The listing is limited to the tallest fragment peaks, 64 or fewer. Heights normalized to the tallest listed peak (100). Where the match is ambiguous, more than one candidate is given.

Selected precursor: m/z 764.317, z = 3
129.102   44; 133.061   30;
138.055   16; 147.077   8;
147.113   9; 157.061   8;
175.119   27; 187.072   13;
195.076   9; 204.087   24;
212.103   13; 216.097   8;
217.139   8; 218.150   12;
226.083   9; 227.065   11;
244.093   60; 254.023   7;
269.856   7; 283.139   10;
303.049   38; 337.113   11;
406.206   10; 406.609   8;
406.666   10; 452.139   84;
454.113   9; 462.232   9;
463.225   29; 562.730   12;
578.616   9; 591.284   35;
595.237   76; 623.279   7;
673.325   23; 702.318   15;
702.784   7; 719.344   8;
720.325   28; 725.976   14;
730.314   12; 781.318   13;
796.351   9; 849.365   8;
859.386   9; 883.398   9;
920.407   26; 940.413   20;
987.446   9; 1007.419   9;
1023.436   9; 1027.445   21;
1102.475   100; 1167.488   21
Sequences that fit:
- DQADGSRASVDSGSSEEQGGSSR plus a sodium ion in place of a proton (+21.982 Da), site not determined 90%
Organism: Homo sapiens
Annotated peaks: 244.093 [b2]; 591.284 [y6]; 463.225 [y5]; 720.325 [y7]; 175.119 [y1]; 1167.488 [y12]; 702.318 [y7-H2O]; 725.976 [y22 3+]; 781.318 [y16 2+]; 562.730 [b11 2+]; 730.314 [b7]; 227.065 [b2-NH3]; 406.206 [y4]; 859.386 [y17 2+]; 1023.436 [y10]; 987.446 [b10]; 226.083 [b2-H2O]; 849.365 [y8]; 216.097 [a2]

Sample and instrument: The sample analysed here came from Homo sapiens. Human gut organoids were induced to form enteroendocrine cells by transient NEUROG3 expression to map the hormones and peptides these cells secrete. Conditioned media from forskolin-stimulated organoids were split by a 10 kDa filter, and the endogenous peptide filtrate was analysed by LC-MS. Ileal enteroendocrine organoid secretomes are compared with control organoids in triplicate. The sample: material: organoid conditioned medium; treatment: forskolin; dose: 10 µM; time: 24 h secretion after 5 days differentiation; extract: 10 kDa filtrate, endogenous peptides. The digest was prepared with trypsin. Note that the data were acquired on Q Exactive HF with HCD fragmentation.